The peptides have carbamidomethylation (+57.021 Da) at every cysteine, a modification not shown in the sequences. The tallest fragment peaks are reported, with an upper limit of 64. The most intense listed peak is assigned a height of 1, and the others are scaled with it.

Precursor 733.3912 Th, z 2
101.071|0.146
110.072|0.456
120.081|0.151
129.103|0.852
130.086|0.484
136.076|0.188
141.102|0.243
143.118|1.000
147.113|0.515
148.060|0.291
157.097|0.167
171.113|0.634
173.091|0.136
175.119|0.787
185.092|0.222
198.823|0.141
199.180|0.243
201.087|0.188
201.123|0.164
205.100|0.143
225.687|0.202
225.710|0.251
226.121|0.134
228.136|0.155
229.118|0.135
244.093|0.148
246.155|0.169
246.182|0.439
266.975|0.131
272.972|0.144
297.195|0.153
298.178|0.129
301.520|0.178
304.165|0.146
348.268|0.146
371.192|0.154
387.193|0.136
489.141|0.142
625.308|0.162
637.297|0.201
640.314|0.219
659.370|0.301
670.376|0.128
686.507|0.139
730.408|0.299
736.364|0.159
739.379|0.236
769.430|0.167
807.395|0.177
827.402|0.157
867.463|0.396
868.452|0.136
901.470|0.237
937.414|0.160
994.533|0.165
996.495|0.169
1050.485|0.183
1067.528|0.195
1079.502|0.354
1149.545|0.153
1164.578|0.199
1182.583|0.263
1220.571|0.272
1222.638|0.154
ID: AVLDAEHAGLQDVK
Chance of being right: 0.99
Modified residues: none | Elemental formula: C63H104N18O22 | Theoretical neutral mass: 1464.7573 Da | Precursor error: +7.2 ppm | Explained intensity: 45% | Bonds covered: 9 of 13 | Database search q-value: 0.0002 | Precursor neutral mass: 1464.768 Da
Marked peaks:
147.113: y1+
246.182: y2+
659.370: y6+
730.408: y7+
867.463: y8+
996.495: y9+
1067.528: y10+
1182.583: y11+
171.113: b2+
736.364: b7+
807.395: b8+
1220.571: b12+
129.103: y1-H2O+
130.086: y1-NH3+
1164.578: y11-H2O+
143.118: a2+
101.071: immonium Q
110.072: immonium H

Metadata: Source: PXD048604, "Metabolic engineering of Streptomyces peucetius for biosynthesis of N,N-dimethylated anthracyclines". The sample was obtained from Streptomyces peucetius subsp. caesius. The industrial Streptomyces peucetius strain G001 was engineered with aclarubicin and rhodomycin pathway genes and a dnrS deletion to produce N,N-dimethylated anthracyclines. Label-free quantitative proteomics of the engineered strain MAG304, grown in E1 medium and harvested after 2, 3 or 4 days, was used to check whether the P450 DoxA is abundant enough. Protease: trypsin. The spectra come from Q Exactive HF, and fragmentation was by HCD.